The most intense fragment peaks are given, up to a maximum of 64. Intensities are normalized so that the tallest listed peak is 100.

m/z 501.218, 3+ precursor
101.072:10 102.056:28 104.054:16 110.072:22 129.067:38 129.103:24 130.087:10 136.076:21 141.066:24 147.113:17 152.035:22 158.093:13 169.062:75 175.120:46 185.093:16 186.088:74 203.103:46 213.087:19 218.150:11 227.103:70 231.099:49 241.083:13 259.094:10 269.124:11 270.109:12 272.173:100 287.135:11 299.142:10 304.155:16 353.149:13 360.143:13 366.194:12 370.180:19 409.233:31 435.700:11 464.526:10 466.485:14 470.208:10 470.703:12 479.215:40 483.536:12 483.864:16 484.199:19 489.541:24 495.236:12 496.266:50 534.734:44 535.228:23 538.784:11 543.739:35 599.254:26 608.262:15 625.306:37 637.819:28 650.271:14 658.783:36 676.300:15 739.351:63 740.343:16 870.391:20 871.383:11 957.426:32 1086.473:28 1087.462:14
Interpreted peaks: Q immonium at 101.072, E immonium at 102.056, M immonium at 104.054, H immonium at 110.072, a2 at 158.093, b2-NH3 at 169.062, y1 at 175.120, b2 at 186.088, internal-TE-CO at 203.103, internal-TE-H2O at 213.087, internal-TE at 231.099, internal-EE-H2O at 241.083, internal-EE at 259.094, b3-H2O at 269.124, b3-NH3 at 270.109, y2 at 272.173, b3 at 287.135, y5-H2O++ at 304.155, internal-TEE at 360.143, y6++ at 370.180, y3 at 409.233, y7++ at 435.700, y8-H2O++ at 470.208, y8-NH3++ at 470.703, y8++ at 479.215, y4 at 496.266, y9-H2O++ at 534.734, y9-NH3++ at 535.228, y9++ at 543.739, y10-H2O++ at 599.254, y10++ at 608.262, y5 at 625.306, y11-NH3++ at 650.271, y11++ at 658.783, y6 at 739.351, y7 at 870.391, y8 at 957.426, y9 at 1086.473
Candidate sequences:
1. GQTEESMNESHPR [almost certain]
Monoisotopic mass: 1500.6263 Da; Explained intensity: 70%; Backbone bonds with an ion: 11 of 12; Protein match: NADPH oxidase 1 (NOX1, Q9Y5S8); Location: 229-241; Protein's organism: Homo sapiens; Precursor neutral mass: 1500.632 Da

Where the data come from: Organism(s): Homo sapiens. Experimental condition: material: colorectal tissue, microdissected cells (FFPE); clinical group: cancer. Digest: trypsin. The technique used to fragment the peptides was HCD.